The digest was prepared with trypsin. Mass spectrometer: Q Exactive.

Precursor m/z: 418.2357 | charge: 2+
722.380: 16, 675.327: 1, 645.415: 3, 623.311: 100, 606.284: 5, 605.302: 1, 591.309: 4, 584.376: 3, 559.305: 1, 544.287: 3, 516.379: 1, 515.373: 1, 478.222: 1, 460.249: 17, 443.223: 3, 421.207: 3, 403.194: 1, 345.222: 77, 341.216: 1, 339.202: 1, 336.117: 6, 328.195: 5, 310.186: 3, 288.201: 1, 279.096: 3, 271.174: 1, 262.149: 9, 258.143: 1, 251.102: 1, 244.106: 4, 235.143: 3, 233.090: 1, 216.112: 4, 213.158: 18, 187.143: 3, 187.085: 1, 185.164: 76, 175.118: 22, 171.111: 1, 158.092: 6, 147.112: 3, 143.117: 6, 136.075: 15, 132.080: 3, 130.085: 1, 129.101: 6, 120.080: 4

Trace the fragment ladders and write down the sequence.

A neutral mass of 834.457 Da follows from the precursor at m/z 418.2357 with charge 2+.

From a start of water plus a proton (19.018), the y ions read from the C-terminal end:
y1 175.118: +156.100 = R
y2 288.201: +113.083 = L/I
y3 345.222: +57.021 = G
y4 460.249: +115.027 = D
y5 623.311: +163.062 = Y
y6 722.380: +99.069 = V
End of the y ladder to MH+: 113.08 = L/I

Record: peptide LVYDGIR, matched; mass 834.460 Da, calculated. Caveat: nothing in these steps tells L from I.

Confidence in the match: 99%
Explained peaks: 136.075: immonium Y; 143.117: internal GI-CO; 158.092: y1-NH3; 171.111: internal GI; 175.118: y1; 185.164: a2; 213.158: b2; 251.102: internal YD-CO; 271.174: y2-NH3; 279.096: internal YD; 288.201: y2; 328.195: y3-NH3; 336.117: internal YDG; 345.222: y3; 443.223: y4-NH3; 460.249: y4; 605.302: y5-H2O; 606.284: y5-NH3; 623.311: y5; 722.380: y6